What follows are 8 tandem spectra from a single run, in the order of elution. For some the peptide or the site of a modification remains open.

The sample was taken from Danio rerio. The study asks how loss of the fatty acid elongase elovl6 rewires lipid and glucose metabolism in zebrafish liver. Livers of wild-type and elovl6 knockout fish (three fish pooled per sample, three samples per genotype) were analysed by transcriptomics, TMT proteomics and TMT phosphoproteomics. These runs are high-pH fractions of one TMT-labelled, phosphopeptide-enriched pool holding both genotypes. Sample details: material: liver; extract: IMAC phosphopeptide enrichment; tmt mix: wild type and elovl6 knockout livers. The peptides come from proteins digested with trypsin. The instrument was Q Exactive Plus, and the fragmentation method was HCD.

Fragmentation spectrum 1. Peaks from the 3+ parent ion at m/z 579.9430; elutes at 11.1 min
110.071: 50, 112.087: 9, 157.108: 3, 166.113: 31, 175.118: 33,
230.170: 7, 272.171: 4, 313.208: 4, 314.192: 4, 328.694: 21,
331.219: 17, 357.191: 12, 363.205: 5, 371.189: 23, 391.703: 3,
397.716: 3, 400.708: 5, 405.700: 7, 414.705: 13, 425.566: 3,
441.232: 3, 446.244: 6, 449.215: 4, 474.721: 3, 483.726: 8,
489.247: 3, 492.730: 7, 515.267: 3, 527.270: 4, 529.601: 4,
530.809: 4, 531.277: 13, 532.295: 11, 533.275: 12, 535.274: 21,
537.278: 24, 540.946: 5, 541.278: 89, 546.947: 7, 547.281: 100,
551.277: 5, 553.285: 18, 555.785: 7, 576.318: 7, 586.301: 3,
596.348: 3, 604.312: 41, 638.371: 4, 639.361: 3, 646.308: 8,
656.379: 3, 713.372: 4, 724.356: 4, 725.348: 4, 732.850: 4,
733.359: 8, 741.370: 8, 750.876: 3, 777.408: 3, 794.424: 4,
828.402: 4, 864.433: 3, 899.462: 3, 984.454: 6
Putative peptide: [TMT6plex]-SESAHSSS[Phospho]PIDRR
Confidence in the match: fairly high
Fragment assignments: 175.118 -> y1; 331.219 -> y2; 166.113 -> y2^2; 656.379 -> y5; 328.694 -> y5^2; 446.244 -> b2; 533.275 -> b3; 604.312 -> b4; 741.370 -> b5; 371.189 -> b5^2; 828.402 -> b6; 414.705 -> b6^2; 157.108 -> y1-18; 313.208 -> y2-18; 314.192 -> y2-17; 638.371 -> y5-18; 639.361 -> y5-17; 363.205 -> y6-98^2; 899.462 -> y8-98; 515.267 -> b3-18; 586.301 -> b4-18; 405.700 -> b6-18^2; 449.215 -> b7-18^2; 984.454 -> b8-98; 492.730 -> b8-98^2; 733.359 -> b12-98^2; 576.318 -> a4; 713.372 -> a5; 547.281 -> prec-98^3; 110.071 -> imm. H; 112.087 -> imm. R-17; 230.170 -> tag ion

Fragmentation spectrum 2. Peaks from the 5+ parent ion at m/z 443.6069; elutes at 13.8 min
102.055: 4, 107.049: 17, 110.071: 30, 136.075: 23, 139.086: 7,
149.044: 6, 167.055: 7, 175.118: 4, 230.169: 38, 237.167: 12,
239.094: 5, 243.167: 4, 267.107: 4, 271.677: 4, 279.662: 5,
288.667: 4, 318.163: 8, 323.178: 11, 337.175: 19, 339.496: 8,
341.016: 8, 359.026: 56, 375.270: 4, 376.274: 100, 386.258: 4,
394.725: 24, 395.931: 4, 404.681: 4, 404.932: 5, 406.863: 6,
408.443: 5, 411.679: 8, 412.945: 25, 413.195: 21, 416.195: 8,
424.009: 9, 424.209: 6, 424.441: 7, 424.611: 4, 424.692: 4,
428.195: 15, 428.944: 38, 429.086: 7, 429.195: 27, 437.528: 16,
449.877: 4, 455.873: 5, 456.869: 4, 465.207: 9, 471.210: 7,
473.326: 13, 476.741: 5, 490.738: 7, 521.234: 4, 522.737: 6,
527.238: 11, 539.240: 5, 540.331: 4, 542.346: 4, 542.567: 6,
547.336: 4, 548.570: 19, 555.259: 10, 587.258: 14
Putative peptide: [TMT6plex]-GRDDM[Oxidation]SHEHTYS[Phospho]PK[TMT6plex]
Confidence in the match: fairly high
Lower-ranked matches: [TMT6plex]-GRDDM[Oxidation]SHEHT[Phospho]YSPK[TMT6plex] [very low]
The peaks do not settle the modification site.
Fragment assignments, taking the likeliest candidate: 376.274 -> y1; 473.326 -> y2; 237.167 -> y2^2; 279.662 -> b3^2; 337.175 -> b4^2; 522.737 -> b7^2; 587.258 -> b8^2; 437.528 -> b9^3; 471.210 -> b10^3; 542.346 -> y3-98; 271.677 -> y3-98^2; 424.009 -> prec-98^5; 102.055 -> imm. E; 110.071 -> imm. H; 136.075 -> imm. Y; 230.169 -> tag ion; 424.209 -> prec-98^5+i

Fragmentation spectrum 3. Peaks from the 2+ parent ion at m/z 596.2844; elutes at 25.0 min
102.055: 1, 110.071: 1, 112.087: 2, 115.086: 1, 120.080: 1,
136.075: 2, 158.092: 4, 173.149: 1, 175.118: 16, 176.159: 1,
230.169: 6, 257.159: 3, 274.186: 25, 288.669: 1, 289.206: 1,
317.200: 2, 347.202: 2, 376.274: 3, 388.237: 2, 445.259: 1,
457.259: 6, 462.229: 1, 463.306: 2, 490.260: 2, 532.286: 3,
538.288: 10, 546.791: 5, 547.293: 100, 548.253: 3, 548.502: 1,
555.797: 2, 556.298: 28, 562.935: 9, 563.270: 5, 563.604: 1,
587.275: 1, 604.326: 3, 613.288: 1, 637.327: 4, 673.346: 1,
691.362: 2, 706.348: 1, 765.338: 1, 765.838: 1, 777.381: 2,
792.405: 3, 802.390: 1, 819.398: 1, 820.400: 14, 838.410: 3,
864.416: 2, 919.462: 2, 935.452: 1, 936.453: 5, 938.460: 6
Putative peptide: [TMT6plex]-SAS[Phospho]FSEVR
Confidence in the match: high
Fragment assignments: 175.118 -> y1; 274.186 -> y2; 490.260 -> y4; 637.327 -> y5; 317.200 -> b1; 388.237 -> b2; 158.092 -> y1-17; 257.159 -> y2-17; 706.348 -> y6-98; 777.381 -> y7-98; 457.259 -> b3-98; 604.326 -> b4-98; 691.362 -> b5-98; 820.400 -> b6-98; 919.462 -> b7-98; 289.206 -> a1; 547.293 -> prec-98^2; 587.275 -> prec-18^2; 102.055 -> imm. E; 112.087 -> imm. R-17; 120.080 -> imm. F; 230.169 -> tag ion

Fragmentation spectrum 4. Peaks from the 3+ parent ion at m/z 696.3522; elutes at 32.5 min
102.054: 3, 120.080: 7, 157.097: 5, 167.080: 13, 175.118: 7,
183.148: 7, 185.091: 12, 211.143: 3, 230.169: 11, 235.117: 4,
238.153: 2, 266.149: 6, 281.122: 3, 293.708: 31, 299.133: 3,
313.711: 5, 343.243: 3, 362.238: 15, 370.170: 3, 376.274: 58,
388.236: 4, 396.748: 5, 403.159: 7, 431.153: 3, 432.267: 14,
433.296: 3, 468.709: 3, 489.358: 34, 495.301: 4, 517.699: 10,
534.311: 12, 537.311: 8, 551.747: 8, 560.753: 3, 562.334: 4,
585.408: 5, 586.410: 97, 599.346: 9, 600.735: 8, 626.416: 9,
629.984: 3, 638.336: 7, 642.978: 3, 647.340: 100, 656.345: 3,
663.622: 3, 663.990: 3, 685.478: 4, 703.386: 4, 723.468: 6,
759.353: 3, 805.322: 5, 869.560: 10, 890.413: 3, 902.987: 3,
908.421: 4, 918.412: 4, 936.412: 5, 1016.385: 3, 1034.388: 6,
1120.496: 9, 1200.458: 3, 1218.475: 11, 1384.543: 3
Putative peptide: [Acetyl]-AAPSNAERS[Phospho]PDPSVPLK[TMT6plex]
Confidence in the match: medium
Lower-ranked matches: [Acetyl]-AAPS[Phospho]NAERSPDPSVPLK[TMT6plex] [very low]
The peaks do not settle the modification site.
Fragment assignments, taking the likeliest candidate: 376.274 -> y1; 489.358 -> y2; 586.410 -> y3; 293.708 -> y3^2; 685.478 -> y4; 343.243 -> y4^2; 869.560 -> y6; 185.091 -> b2; 1218.475 -> b11; 902.987 -> y15-98^2; 167.080 -> b2-18; 908.421 -> b9-98; 1120.496 -> b11-98; 1200.458 -> b11-18; 560.753 -> b11-98^2; 600.735 -> b11-18^2; 1384.543 -> b13-18; 157.097 -> a2; 183.148 -> internal PL-28; 211.143 -> internal PL; 281.122 -> internal PSN-18; 299.133 -> internal PSN; 370.170 -> internal APSN; 102.054 -> imm. E; 230.169 -> tag ion

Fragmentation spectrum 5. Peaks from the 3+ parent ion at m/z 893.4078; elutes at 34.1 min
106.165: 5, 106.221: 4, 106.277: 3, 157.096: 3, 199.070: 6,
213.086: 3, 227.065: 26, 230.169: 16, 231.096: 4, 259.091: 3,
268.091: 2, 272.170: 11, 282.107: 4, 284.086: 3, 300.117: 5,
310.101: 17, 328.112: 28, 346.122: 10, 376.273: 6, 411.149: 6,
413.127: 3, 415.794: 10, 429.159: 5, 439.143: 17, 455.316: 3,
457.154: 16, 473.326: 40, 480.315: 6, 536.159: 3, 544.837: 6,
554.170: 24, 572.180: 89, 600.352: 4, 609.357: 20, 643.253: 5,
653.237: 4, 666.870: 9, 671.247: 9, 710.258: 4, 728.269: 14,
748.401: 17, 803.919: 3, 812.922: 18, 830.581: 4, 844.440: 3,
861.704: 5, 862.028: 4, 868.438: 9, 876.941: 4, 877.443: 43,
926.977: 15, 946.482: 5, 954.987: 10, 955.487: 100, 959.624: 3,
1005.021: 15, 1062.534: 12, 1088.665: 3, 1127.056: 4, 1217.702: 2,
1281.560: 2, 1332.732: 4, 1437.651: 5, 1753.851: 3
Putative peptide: [Acetyl]-S[Phospho]DTEDVGVEEYDEEEK[TMT6plex]PK[TMT6plex]
Confidence in the match: low
Lower-ranked matches: [Acetyl]-SDT[Phospho]EDVGVEEYDEEEK[TMT6plex]PK[TMT6plex] [low]
The peaks do not settle the modification site.
Fragment assignments, taking the likeliest candidate: 376.273 -> y1; 473.326 -> y2; 830.581 -> y3; 415.794 -> y3^2; 959.624 -> y4; 480.315 -> y4^2; 1088.665 -> y5; 544.837 -> y5^2; 1217.702 -> y6; 609.357 -> y6^2; 1332.732 -> y7; 666.870 -> y7^2; 748.401 -> y8^2; 812.922 -> y9^2; 877.443 -> y10^2; 926.977 -> y11^2; 955.487 -> y12^2; 1005.021 -> y13^2; 1062.534 -> y14^2; 1127.056 -> y15^2; 455.316 -> y2-18; 600.352 -> y6-18^2; 803.919 -> y9-18^2; 868.438 -> y10-18^2; 946.482 -> y12-18^2; 227.065 -> b2-98; 328.112 -> b3-98; 457.154 -> b4-98; 572.180 -> b5-98; 671.247 -> b6-98; 728.269 -> b7-98; 157.096 -> internal VG; 213.086 -> internal TE-18; 231.096 -> internal TE; 259.091 -> internal EE; 346.122 -> internal DTE; 230.169 -> tag ion

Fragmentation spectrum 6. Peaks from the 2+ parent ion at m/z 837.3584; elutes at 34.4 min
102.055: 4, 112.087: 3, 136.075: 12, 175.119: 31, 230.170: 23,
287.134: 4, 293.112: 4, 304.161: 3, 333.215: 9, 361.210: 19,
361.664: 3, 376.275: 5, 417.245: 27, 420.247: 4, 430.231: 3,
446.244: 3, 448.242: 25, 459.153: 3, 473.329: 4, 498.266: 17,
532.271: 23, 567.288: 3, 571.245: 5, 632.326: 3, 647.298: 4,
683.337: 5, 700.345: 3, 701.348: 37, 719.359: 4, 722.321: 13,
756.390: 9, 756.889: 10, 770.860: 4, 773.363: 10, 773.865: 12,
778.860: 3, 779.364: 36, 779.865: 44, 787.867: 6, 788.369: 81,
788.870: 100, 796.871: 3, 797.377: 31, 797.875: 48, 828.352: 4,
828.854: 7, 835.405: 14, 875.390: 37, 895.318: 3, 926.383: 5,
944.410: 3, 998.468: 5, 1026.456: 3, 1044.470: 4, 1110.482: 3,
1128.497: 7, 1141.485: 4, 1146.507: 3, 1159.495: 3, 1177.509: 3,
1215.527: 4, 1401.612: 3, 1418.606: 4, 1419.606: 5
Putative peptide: [TMT6plex]-MSPSS[Phospho]PMDDIER
Confidence in the match: high
Fragment assignments: 175.119 -> y1; 304.161 -> y2; 417.245 -> y3; 532.271 -> y4; 647.298 -> y5; 875.390 -> y7; 361.210 -> b1; 448.242 -> b2; 632.326 -> b4; 287.134 -> y2-17; 944.410 -> y8-98; 1128.497 -> y10-98; 1215.527 -> y11-98; 430.231 -> b2-18; 701.348 -> b5-98; 1044.470 -> b8-98; 1159.495 -> b9-98; 1401.612 -> b11-98; 333.215 -> a1; 420.247 -> a2; 788.369 -> prec-98^2; 828.352 -> prec-18^2; 459.153 -> internal PMDD; 102.055 -> imm. E; 112.087 -> imm. R-17; 230.170 -> tag ion; 788.870 -> prec-98^2+i; 828.854 -> prec-18^2+i

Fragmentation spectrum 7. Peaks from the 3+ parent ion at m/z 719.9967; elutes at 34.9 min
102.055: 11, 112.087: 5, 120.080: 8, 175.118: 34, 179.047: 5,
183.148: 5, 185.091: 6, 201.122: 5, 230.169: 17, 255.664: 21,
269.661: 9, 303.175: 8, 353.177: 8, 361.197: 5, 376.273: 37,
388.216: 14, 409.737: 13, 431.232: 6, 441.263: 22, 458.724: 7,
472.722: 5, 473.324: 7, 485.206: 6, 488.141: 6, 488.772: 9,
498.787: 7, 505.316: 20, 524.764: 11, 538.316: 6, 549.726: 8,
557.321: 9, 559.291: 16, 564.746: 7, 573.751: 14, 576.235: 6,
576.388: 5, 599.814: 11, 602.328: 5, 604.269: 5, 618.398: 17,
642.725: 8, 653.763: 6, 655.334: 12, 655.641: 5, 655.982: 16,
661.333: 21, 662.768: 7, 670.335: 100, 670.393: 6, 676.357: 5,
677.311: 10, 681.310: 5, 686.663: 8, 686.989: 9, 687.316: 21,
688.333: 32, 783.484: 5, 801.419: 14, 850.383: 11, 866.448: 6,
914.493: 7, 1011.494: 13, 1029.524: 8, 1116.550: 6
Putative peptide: [TMT6plex]-AAS[Phospho]PPAS[Phospho]ASDLIEQQQR
Confidence in the match: fairly high
Fragment assignments: 175.118 -> y1; 303.175 -> y2; 431.232 -> y3; 559.291 -> y4; 688.333 -> y5; 801.419 -> y6; 914.493 -> y7; 1029.524 -> y8; 1116.550 -> y9; 441.263 -> b3-98; 538.316 -> b4-98; 102.055 -> imm. E; 112.087 -> imm. R-17; 230.169 -> tag ion

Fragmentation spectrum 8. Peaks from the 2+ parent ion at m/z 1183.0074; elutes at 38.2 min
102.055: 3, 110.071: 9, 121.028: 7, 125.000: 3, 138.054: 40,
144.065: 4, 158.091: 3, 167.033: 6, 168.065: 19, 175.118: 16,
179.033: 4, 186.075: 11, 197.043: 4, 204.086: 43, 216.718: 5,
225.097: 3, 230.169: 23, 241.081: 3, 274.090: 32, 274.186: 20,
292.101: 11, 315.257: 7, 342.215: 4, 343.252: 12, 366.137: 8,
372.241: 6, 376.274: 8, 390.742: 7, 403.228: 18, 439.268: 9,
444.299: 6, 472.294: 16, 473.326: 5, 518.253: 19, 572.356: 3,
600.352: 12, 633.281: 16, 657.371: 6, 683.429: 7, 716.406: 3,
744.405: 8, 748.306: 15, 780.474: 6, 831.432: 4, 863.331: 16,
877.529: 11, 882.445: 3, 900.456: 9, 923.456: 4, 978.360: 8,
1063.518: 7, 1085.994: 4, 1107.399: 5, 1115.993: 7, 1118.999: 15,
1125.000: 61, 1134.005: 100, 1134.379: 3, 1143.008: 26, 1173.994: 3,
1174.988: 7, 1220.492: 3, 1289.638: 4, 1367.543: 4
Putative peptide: [TMT6plex]-LEQGSSS[Phospho]FLEDDDDDEVR
Confidence in the match: medium
Lower-ranked matches: [TMT6plex]-LEQGSS[Phospho]SFLEDDDDDEVR [very low]
The peaks do not settle the modification site.
Fragment assignments, taking the likeliest candidate: 175.118 -> y1; 274.186 -> y2; 403.228 -> y3; 518.253 -> y4; 633.281 -> y5; 748.306 -> y6; 863.331 -> y7; 978.360 -> y8; 1107.399 -> y9; 1220.492 -> y10; 1367.543 -> y11; 343.252 -> b1; 472.294 -> b2; 600.352 -> b3; 657.371 -> b4; 744.405 -> b5; 831.432 -> b6; 158.091 -> y1-17; 900.456 -> b7-98; 1289.638 -> b10-98; 315.257 -> a1; 444.299 -> a2; 572.356 -> a3; 716.406 -> a5; 1134.005 -> prec-98^2; 1173.994 -> prec-18^2; 102.055 -> imm. E; 230.169 -> tag ion